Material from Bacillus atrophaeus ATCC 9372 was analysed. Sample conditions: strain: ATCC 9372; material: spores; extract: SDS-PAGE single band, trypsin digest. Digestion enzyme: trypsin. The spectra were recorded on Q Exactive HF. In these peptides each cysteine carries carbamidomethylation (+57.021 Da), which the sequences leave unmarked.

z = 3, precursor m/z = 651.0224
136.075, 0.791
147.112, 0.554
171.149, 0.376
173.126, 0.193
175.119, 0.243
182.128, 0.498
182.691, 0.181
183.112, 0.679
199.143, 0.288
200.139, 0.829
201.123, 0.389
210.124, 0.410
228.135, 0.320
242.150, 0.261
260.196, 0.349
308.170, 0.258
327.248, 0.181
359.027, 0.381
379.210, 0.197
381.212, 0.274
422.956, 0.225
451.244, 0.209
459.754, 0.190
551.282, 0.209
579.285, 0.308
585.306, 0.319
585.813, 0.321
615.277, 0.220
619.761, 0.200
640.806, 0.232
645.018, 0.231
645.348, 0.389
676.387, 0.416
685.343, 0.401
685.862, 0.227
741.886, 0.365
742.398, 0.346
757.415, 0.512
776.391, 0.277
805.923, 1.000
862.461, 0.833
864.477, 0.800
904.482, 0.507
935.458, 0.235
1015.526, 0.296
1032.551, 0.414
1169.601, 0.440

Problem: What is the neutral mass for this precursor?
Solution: The neutral mass is 1950.045 Da, from (m/z − 1.00728) × 3.

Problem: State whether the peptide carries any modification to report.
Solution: No reportable modification.

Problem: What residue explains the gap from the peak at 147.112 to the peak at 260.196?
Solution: The step is 113.084; leucine or isoleucine (L/I) has residue mass 113.084 and matches it.

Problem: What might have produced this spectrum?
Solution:
1. QVIGAIAEHQLDSELSLK (confidence 99%)

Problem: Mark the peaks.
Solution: y15++ 805.923 | y16++ 862.461 | a2 200.139 | int. LS-H2O 183.112 | y1 147.112 | y8 904.482 | y10 1169.601 | y6 676.387 | y9 1032.551 | b2-H2O 210.124 | y12++ 685.343 | int. LS 201.123 | precursor-NH3+++ 645.348 | y13++ 741.886 | y2 260.196 | y10++ isotope 585.813 | b2 228.135 | y10++ 585.306 | y9-NH3 1015.526 | b4-NH3 381.212 | int. QL 242.150 | precursor-H2O+++ 645.018 | b9-H2O++ 451.244 | int. HQL 379.210 | int. LS-CO 173.126